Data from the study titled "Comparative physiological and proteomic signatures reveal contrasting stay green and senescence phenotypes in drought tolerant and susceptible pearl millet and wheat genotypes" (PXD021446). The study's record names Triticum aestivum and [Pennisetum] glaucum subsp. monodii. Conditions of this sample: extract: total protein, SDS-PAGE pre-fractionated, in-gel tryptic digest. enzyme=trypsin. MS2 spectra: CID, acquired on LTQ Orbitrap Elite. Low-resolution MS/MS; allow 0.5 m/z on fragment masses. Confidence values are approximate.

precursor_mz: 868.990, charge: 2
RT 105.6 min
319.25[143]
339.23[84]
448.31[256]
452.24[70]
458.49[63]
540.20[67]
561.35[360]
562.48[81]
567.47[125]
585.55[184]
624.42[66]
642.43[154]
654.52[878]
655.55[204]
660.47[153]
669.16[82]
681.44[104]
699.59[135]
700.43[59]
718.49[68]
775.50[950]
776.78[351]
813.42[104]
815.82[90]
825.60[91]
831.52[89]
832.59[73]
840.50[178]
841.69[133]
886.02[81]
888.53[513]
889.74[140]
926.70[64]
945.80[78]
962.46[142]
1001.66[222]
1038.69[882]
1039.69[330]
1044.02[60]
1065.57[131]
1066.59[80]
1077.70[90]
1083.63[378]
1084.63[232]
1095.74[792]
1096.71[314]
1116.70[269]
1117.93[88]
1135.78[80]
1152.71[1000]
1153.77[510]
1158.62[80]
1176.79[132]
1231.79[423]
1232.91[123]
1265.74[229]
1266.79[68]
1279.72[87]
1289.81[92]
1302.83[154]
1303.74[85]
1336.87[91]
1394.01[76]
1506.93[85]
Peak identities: 458.49 -> y4; 654.52 -> y6; 840.50 -> y7; 1038.69 -> y9; 1095.74 -> y10; 1152.71 -> y11; 1265.74 -> y12; 1336.87 -> y13; 669.16 -> y13^2; 718.49 -> y14^2; 585.55 -> b6; 642.43 -> b7; 699.59 -> b8; 1083.63 -> b11; 1279.72 -> b13; 1077.70 -> y10-H2O; 1135.78 -> y11-NH3; 567.47 -> b6-H2O; 624.42 -> b7-H2O; 681.44 -> b8-H2O; 1065.57 -> b11-H2O; 655.55 -> y6 M+1; 700.43 -> b8 M+1; 1039.69 -> y9 M+1; 1066.59 -> b11-H2O M+1; 1084.63 -> b11 M+1; 1096.71 -> y10 M+1; 1153.77 -> y11 M+1; 1266.79 -> y12 M+1
Proposed peptide: DSVVALGGPTWPVLLGR
P(correct): 99%
Modifications: none
Elemental formula: C80H129N21O22
Intensity explained: 56%
Bonds covered: 9 of 16
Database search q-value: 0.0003
Precursor neutral mass: 1735.965 Da